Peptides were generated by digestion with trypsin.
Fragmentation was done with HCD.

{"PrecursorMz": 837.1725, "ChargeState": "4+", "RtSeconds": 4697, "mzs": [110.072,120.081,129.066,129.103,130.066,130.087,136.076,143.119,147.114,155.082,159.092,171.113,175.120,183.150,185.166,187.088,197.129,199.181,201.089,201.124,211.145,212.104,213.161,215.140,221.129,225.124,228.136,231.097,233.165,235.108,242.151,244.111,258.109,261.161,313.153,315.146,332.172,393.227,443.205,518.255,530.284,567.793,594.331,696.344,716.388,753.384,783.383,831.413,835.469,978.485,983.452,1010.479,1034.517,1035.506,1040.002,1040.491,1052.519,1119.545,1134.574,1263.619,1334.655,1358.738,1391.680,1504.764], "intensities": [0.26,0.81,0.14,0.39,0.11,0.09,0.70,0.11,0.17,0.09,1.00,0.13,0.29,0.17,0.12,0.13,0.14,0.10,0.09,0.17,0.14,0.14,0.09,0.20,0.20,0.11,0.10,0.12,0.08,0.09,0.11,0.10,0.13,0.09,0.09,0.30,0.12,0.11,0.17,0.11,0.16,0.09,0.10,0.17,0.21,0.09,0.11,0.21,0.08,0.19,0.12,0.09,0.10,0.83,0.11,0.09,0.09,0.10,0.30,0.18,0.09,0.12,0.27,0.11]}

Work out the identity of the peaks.
175.120 y_1, 393.227 y_3, 530.284 y_4, 716.388 y_6, 831.413 y_7, 978.485 y_8, 1035.506 y_9, 518.255 y_9++, 1134.574 y_10, 567.793 y_10++, 1263.619 y_11, 1334.655 y_12, 1391.680 y_13, 696.344 y_13++, 1504.764 y_14, 129.066 b_2, 315.146 b_3, 443.205 b_4, 783.383 b_15++, 143.119 internal AV-CO, 171.113 internal AV, 201.089 internal AE, 228.136 internal VQ, 235.108 internal AY, 242.151 internal QI, 244.111 internal GW, 258.109 internal GAE, 110.072 immonium H, 120.081 immonium F, 136.076 immonium Y, 159.092 immonium W

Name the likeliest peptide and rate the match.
{"AGWQIDPFGHSAVQAYLLGAEVGFDSVHFAR": "highly likely"}

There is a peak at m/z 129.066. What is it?
m/z 129.066 is identified as b_2, representing the first 2 residues (AG), charge 1+.

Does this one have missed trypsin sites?
No site was missed.

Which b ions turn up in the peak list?
b2, b3, b4 and b15.

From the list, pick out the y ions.
y1, y3, y4, y6, y7, y8, y9, y10, y11, y12, y13 and y14.